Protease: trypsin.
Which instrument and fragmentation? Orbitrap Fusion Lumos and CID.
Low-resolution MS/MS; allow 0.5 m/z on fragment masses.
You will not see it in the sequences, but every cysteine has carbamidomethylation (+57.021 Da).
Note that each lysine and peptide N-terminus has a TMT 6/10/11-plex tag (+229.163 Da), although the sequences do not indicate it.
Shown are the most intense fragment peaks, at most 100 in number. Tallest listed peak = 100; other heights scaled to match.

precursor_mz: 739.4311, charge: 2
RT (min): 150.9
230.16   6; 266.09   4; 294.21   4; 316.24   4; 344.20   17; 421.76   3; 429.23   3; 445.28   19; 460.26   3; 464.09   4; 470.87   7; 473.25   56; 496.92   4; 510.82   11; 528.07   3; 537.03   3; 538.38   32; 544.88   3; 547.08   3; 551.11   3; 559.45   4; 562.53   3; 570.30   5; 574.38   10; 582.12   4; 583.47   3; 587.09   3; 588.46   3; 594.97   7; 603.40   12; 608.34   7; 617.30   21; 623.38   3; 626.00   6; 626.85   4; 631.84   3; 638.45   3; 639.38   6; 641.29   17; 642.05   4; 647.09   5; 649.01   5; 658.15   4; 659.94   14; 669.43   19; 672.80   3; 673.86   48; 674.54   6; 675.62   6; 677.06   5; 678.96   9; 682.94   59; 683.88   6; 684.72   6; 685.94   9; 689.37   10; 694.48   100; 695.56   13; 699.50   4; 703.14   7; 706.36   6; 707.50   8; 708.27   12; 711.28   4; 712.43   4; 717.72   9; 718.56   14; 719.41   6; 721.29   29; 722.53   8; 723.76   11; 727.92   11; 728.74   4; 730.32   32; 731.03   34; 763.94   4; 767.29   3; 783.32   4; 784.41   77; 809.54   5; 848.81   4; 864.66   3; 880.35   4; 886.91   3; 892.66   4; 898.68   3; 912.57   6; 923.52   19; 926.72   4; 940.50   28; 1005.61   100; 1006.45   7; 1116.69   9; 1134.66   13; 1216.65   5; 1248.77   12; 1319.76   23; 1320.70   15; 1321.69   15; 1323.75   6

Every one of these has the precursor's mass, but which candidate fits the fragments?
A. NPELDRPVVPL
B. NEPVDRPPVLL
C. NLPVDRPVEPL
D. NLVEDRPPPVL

Which one? B, NEPVDRPPVLL. b and y ions that find a matching peak: 5 for A, 14 for B, 4 for C and 4 for D.

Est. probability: 99%
Peak annotations: 538.38 = y5; 694.48 = y6 +R; 809.54 = y7 +D; 1005.61 = y9 +PV; 473.25 = b2 +NE; 570.30 = b3 +P; 669.43 = b4 +V; 784.41 = b5 +D; 940.50 = b6 +R; 673.86 = b10++; 767.29 = b5-NH3; 923.52 = b6-NH3; 1216.65 = b9-NH3; 316.24 = a1; 445.28 = a2; 641.29 = a4; 344.20 = b1 or y3; 1116.69 = y10-H2O or b8-H2O; 1134.66 = y10 or b8; 730.32 = precursor-H2O++; 695.56 = y6 M+1; 1006.45 = y9 M+1